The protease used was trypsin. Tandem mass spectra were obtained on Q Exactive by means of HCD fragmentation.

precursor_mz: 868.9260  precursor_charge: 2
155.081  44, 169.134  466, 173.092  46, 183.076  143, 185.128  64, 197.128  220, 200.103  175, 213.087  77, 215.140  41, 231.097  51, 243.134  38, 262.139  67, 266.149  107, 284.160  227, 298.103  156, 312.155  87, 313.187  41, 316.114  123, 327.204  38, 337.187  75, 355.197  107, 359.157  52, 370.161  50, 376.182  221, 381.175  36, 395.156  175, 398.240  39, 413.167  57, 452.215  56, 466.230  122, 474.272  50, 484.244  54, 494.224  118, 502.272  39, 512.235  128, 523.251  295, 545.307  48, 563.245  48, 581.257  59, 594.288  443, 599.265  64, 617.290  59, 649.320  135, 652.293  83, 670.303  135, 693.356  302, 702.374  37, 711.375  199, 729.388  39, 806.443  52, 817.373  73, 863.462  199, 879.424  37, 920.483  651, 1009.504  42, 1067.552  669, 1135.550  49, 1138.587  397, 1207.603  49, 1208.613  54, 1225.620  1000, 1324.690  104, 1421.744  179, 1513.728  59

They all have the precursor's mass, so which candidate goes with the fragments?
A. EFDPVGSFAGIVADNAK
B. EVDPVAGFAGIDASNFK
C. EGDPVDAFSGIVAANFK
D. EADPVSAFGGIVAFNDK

D, namely EADPVSAFGGIVAFNDK.

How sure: 99%
Explained peaks:
m/z 169.13: PV-CO internal
m/z 173.09: a2
m/z 183.08: b2-H2O
m/z 197.13: PV internal
m/z 213.09: DP internal
m/z 262.14: y2
m/z 266.15: PVS-H2O internal
m/z 284.16: PVS internal
m/z 298.10: b3-H2O
m/z 312.16: DPV internal
m/z 316.11: b3
m/z 327.20: GGIV internal
m/z 355.20: PVSA internal
m/z 359.16: y3-NH3
m/z 376.18: y3
m/z 395.16: b4-H2O
m/z 413.17: b4
m/z 494.22: b5-H2O
m/z 512.24: b5
m/z 523.25: y4
m/z 581.26: b6-H2O
m/z 594.29: y5
m/z 599.27: b6
m/z 652.29: b7-H2O
m/z 670.30: b7
m/z 693.36: y6
m/z 702.37: y14-H2O^2
m/z 711.38: y14^2
m/z 806.44: y7
m/z 817.37: b8
m/z 863.46: y8
m/z 920.48: y9
m/z 1067.55: y10
m/z 1138.59: y11
m/z 1207.60: y12-H2O
m/z 1208.61: y12-H2O 13C
m/z 1225.62: y12
m/z 1324.69: y13
m/z 1421.74: y14